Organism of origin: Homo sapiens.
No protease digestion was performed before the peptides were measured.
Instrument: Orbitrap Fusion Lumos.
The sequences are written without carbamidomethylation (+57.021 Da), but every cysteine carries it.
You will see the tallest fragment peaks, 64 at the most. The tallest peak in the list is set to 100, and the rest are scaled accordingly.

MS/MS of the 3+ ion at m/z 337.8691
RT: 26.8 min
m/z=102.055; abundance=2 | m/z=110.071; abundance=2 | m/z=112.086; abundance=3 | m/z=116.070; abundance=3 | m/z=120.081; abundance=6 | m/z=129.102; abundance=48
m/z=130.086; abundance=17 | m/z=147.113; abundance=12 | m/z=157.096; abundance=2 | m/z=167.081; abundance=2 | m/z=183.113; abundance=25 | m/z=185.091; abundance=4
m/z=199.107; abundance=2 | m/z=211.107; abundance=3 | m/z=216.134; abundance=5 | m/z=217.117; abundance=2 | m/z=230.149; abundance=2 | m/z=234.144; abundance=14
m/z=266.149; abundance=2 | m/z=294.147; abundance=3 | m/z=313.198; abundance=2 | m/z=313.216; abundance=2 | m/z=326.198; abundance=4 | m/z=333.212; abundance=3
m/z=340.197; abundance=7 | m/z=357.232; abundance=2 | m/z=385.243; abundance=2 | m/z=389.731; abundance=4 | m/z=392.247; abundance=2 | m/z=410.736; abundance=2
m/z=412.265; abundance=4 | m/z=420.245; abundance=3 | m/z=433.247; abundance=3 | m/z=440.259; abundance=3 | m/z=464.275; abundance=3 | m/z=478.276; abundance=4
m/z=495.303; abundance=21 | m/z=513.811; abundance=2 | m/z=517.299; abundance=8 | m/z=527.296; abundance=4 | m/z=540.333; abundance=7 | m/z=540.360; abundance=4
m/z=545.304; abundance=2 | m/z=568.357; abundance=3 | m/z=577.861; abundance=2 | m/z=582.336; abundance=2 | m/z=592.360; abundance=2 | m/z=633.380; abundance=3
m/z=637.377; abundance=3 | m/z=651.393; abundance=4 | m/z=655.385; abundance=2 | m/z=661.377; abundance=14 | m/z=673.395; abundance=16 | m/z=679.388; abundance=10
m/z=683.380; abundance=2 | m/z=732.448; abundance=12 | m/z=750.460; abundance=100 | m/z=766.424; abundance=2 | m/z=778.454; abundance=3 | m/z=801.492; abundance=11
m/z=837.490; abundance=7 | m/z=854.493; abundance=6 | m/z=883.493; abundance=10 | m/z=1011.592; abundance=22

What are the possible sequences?
[Gln->pyro-Glu]-QVKRPSVSK - near certain, 99%

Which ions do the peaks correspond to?
112.09 [Imm-R-NH3]; 129.10 [y1-H2O+]; 130.09 [y1-NH3+]; 147.11 [y1+]; 183.11 [a2+]; 211.11 [b2+]; 216.13 [y2-H2O+]; 217.12 [y2-NH3+]; 234.14 [y2+]; 333.21 [y3+]; 340.20 [b6++]; 389.73 [b7++]; 392.25 [y7-H2O++]; 420.25 [y4+]; 433.25 [b8++]; 440.26 [internal RPSV]; 478.28 [b4-NH3+]; 495.30 [b4+]; 517.30 [y5+]; 592.36 [b5+]; 651.39 [a6+]; 655.39 [y6-H2O+]; 661.38 [b6-H2O+]; 673.40 [y6+]; 679.39 [b6+]; 750.46 [a7+]; 778.45 [b7+]; 801.49 [y7+]; 1011.59 [precursor+]

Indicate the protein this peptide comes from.
Extended synaptotagmin-2 (ESYT2, A0FGR8), residues 671 to 679.